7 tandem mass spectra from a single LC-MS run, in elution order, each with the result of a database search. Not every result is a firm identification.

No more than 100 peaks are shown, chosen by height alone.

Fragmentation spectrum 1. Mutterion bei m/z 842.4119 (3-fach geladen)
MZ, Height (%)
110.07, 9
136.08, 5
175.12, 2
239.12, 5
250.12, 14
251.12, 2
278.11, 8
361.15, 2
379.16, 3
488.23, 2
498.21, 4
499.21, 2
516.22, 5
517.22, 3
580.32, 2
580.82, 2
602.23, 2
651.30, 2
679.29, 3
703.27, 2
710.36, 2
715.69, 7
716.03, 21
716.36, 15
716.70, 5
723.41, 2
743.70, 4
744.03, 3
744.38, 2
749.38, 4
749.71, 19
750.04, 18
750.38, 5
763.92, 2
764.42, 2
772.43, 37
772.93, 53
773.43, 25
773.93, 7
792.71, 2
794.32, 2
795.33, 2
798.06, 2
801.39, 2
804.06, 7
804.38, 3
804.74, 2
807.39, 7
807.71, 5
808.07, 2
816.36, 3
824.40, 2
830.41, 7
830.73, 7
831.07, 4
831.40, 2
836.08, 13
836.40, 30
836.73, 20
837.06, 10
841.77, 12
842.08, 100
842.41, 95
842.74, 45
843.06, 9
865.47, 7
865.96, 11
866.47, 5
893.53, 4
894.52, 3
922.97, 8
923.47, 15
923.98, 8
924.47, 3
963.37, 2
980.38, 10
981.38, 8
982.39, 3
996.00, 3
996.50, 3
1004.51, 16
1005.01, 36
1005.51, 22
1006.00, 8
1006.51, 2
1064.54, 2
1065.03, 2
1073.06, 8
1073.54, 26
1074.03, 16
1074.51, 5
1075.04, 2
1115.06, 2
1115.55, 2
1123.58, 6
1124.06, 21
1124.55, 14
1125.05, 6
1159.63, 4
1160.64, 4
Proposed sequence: NYTHYDADIRDHEGISKIYGR at M+2
P(correct): 99%
Explained peaks: 110.07 (imm(H)), 136.08 (imm(Y)), 175.12 (y1+), 250.12 (a2+), 251.12 (a2+ M+1), 278.11 (b2+), 361.15 (b3-H2O+), 379.16 (b3+), 488.23 (a4+), 498.21 (b4-H2O+), 499.21 (b4-H2O+ M+1), 516.22 (b4+), 517.22 (b4+ M+1), 580.32 (y10++), 580.82 (y10++ M+1), 651.30 (a5+), 679.29 (b5+), 715.69 (y18+++), 716.03 (y18+++ M+1), 716.36 (y18+++ M+2), 716.70 (y18+++ M+3), 723.41 (y6+), 749.38 (y19+++), 749.71 (y19+++ M+1), 750.04 (y19+++ M+2), 750.38 (y19+++ M+3), 763.92 (y13-NH3++), 764.42 (y13-NH3++ M+1), 772.43 (y13++), 772.93 (y13++ M+1), 773.43 (y13++ M+2), 773.93 (y13++ M+3), 794.32 (b6+), 795.33 (b6+ M+1), 836.08 (precursor-NH3+++), 865.47 (y15++), 893.53 (y8+), 894.52 (y8+ M+1), 922.97 (y16++), 923.47 (y16++ M+1), 923.98 (y16++ M+2), 924.47 (y16++ M+3), 963.37 (b8-NH3+), 980.38 (b8+), 981.38 (b8+ M+1), 982.39 (b8+ M+2), 996.00 (y17-NH3++), 996.50 (y17-NH3++ M+1), 1004.51 (y17++), 1005.01 (y17++ M+1), 1005.51 (y17++ M+2), 1006.00 (y17++ M+3), 1064.54 (y18-NH3++), 1065.03 (y18-NH3++ M+1), 1073.06 (y18++), 1115.06 (y19-NH3++), 1123.58 (y19++), 1159.63 (y10+), 1160.64 (y10+ M+1)

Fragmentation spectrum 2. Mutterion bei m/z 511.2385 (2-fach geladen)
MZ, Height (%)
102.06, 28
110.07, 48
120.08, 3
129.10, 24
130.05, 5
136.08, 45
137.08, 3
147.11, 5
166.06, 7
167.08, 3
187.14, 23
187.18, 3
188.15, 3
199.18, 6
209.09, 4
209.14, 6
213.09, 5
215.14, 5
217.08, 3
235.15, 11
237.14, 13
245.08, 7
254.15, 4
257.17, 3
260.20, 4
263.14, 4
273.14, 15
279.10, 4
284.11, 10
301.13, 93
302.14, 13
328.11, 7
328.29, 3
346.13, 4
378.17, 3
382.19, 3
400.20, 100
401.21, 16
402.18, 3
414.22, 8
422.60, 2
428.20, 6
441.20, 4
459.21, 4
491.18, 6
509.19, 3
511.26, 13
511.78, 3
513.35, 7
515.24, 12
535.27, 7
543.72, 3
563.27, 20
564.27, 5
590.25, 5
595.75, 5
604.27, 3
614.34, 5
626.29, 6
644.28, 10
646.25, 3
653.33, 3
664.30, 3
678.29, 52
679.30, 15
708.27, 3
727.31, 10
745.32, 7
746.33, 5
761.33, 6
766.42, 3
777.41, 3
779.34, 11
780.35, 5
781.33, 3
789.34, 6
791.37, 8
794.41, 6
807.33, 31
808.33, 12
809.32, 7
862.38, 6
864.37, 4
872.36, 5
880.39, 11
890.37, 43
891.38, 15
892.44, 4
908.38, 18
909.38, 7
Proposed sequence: EDTLTDTNL
P(correct): 50%
Competing matches: something else 50%
Explained peaks: 102.06 (a1+), 217.08 (a2+), 245.08 (b2+), 328.11 (b3-H2O+), 346.13 (b3+), 441.20 (b4-H2O+), 459.21 (b4+), 563.27 (y5+), 564.27 (y5+ M+1), 777.41 (y7+), 872.36 (b8-H2O+), 890.37 (b8+), 891.38 (b8+ M+1), 892.44 (y8+)

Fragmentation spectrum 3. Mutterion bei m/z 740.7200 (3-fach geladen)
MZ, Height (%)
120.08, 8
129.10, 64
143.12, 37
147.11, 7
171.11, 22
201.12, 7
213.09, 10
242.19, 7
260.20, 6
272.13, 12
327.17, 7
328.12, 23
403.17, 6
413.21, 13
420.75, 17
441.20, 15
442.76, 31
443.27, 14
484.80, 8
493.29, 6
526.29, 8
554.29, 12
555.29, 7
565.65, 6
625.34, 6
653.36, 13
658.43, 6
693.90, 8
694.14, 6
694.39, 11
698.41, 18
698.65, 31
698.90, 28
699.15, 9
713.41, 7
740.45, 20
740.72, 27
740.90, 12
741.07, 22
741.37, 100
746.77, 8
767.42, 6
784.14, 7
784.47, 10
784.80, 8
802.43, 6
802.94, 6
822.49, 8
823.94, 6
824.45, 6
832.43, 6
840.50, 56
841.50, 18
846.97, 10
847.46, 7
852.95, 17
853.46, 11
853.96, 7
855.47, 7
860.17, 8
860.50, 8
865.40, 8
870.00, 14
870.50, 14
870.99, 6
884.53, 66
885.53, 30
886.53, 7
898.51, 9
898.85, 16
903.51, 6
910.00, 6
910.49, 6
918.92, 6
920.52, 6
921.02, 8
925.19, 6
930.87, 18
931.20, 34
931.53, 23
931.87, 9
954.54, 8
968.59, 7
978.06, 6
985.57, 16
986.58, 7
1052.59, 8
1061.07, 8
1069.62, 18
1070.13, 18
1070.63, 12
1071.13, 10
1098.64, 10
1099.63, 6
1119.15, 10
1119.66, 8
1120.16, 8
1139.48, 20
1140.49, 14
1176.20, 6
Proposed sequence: VGDMITAGDAADIKPGNALQLK, carrying a sodium ion in place of a proton (+21.982 Da) at an undetermined site
P(correct): 90%
Explained peaks: 129.10 (a2+), 147.11 (y1+), 242.19 (y2-H2O+), 260.20 (y2+), 272.13 (b3+), 403.17 (b4+), 420.75 (y8++), 484.80 (y9++), 740.72 (precursor+++), 802.43 (y16++), 840.50 (y8+), 841.50 (y8+ M+1), 852.95 (y17++), 853.46 (y17++ M+1), 853.96 (y17++ M+2), 968.59 (y9+), 1139.48 (b12+), 1140.49 (b12+ M+1)

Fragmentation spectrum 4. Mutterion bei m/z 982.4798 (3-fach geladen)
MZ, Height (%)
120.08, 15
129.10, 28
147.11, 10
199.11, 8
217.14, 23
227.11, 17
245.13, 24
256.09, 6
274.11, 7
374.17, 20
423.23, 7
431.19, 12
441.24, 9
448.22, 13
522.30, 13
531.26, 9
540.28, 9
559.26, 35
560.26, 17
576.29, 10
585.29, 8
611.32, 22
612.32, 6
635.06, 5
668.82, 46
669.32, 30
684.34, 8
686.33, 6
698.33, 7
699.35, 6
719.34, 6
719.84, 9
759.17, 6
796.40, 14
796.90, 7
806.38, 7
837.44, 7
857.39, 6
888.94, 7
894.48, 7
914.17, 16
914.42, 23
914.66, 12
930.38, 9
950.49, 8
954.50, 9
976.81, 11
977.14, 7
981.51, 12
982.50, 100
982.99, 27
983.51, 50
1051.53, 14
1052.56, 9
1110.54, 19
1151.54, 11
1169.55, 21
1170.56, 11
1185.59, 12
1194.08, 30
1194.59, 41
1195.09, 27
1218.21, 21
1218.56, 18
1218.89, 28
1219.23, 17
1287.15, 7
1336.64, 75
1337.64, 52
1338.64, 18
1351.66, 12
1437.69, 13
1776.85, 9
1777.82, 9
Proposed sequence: PFEGQPAENKAPELTPEESGSLDDFLK
P(correct): 90%
Explained peaks: 120.08 (imm(F)), 129.10 (y1-H2O+), 147.11 (y1+), 199.11 (int. TP), 217.14 (a2+), 227.11 (int. PE), 245.13 (b2+), 256.09 (int. ESG-H2O), 274.11 (int. ESG), 374.17 (b3+), 431.19 (b4+), 441.24 (int. PELT), 522.30 (y4+), 531.26 (a5+), 540.28 (int. PAENK), 559.26 (b5+), 560.26 (b5+ M+1), 576.29 (b11-H2O++), 585.29 (b11++), 611.32 (int. PAENKA), 612.32 (int. PAENKA M+1), 668.82 (y12++), 669.32 (y12++ M+1), 698.33 (b13++), 719.34 (y13++), 719.84 (y13++ M+1), 796.40 (b15-H2O++), 796.90 (b15-H2O++ M+1), 837.44 (y7+), 888.94 (y16++), 894.48 (y8+), 976.81 (precursor-NH3+++), 977.14 (precursor-NH3+++ M+1), 1110.54 (y10+), 1151.54 (b11-H2O+), 1169.55 (b11+), 1170.56 (b11+ M+1), 1185.59 (y22-NH3++), 1194.08 (y22++), 1194.59 (y22++ M+1), 1195.09 (y22++ M+2), 1336.64 (y12+), 1337.64 (y12+ M+1), 1338.64 (y12+ M+2), 1437.69 (y13+), 1776.85 (y16+)

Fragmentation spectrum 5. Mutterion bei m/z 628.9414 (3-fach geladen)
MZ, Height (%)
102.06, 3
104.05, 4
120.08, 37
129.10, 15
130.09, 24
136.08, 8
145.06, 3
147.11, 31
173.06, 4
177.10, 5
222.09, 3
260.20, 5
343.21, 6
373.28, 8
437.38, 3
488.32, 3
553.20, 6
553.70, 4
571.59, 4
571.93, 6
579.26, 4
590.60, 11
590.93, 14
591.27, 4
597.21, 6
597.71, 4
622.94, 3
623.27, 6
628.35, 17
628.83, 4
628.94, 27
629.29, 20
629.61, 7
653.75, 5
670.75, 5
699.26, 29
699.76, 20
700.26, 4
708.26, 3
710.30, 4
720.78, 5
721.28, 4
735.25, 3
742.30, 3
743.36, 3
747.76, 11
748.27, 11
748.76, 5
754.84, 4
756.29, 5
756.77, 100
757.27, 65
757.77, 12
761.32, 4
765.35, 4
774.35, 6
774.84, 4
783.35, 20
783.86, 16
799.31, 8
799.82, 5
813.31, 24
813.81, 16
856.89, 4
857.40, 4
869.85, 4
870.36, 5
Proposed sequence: DGFGFNAATGEYEDLIK + a calcium ion in place of two protons (+37.947 Da) (site open)
P(correct): 40%
Competing matches: something else 60%
Explained peaks: 102.06 (imm(E)), 120.08 (imm(F)), 129.10 (y1-H2O+), 130.09 (y1-NH3+), 136.08 (imm(Y)), 145.06 (a2+), 147.11 (y1+), 173.06 (b2+), 260.20 (y2+), 373.28 (y3+), 488.32 (y4+), 571.59 (y15+++), 571.93 (y15+++ M+1), 590.60 (y16+++), 590.93 (y16+++ M+1), 591.27 (y16+++ M+2), 622.94 (precursor-H2O+++), 623.27 (precursor-NH3+++), 628.94 (precursor+++), 754.84 (y13++), 774.35 (y14-H2O++), 774.84 (y14-NH3++), 783.35 (y14++), 856.89 (y15++), 857.40 (y15++ M+1)

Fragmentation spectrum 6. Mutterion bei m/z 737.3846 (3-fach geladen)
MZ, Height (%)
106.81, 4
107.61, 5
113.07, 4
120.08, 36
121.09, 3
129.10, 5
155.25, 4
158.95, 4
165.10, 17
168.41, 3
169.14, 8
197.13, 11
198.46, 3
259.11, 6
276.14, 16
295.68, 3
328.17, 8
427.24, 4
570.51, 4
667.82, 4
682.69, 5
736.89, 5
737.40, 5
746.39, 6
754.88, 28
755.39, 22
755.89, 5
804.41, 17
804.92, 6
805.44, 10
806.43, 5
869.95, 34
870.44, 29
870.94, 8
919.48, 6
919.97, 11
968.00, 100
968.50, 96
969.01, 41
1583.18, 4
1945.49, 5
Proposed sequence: FQPVMVPEPTVAQTMMILR and a sodium ion in place of a proton (+21.982 Da), position not fixed by the fragments
P(correct): 40%
Competing matches: something else 60%
Explained peaks: 120.08 (imm(F)), 121.09 (imm(F) M+1), 169.14 (int. PV-CO), 197.13 (int. PV), 259.11 (b2-NH3+), 276.14 (b2+), 328.17 (int. PVM), 427.24 (int. PVMV), 746.39 (y13-NH3++), 754.88 (y13++), 755.39 (y13++ M+1), 755.89 (y13++ M+2), 804.41 (y14++), 869.95 (y15++), 870.44 (y15++ M+1), 870.94 (y15++ M+2), 919.48 (y16++), 968.00 (y17++), 968.50 (y17++ M+1), 969.01 (y17++ M+2)

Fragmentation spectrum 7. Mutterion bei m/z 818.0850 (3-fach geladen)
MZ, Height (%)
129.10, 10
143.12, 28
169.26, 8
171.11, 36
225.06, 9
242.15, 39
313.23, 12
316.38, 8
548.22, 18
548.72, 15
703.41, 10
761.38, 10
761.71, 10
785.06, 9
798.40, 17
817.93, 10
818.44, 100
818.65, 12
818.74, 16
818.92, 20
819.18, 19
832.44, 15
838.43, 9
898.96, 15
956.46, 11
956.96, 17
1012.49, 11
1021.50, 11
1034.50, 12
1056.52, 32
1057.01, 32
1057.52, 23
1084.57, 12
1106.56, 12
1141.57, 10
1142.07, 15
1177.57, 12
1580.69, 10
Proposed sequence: VAAVAEDAGTGDVILTVEDAVTGIK plus a potassium ion in place of a proton (+37.956 Da), site not determined
P(correct): 40%
Competing matches: something else 60%
Explained peaks: 129.10 (y1-H2O+), 143.12 (a2+), 171.11 (b2+), 242.15 (b3+), 703.41 (y7+), 761.38 (y23+++), 761.71 (y23+++ M+1), 785.06 (y24+++), 832.44 (y8+), 898.96 (y18++), 956.46 (y19++), 956.96 (y19++ M+1), 1012.49 (y20-NH3++), 1056.52 (y21++), 1057.01 (y21++ M+1), 1057.52 (y21++ M+2), 1141.57 (y23++), 1142.07 (y23++ M+1)

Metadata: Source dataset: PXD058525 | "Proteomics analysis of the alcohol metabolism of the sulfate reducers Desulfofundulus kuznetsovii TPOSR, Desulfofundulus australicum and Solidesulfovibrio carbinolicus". Experimental condition: material: cells; genotype: wild type; treatment: electron donor: ethanol; dose: 20 mM; medium: sulfate basal medium with cobalt and vitamin B12; time: mid-exponential phase. Proteolysis: trypsin. Instrument and fragmentation method: Orbitrap Exploris 480, HCD.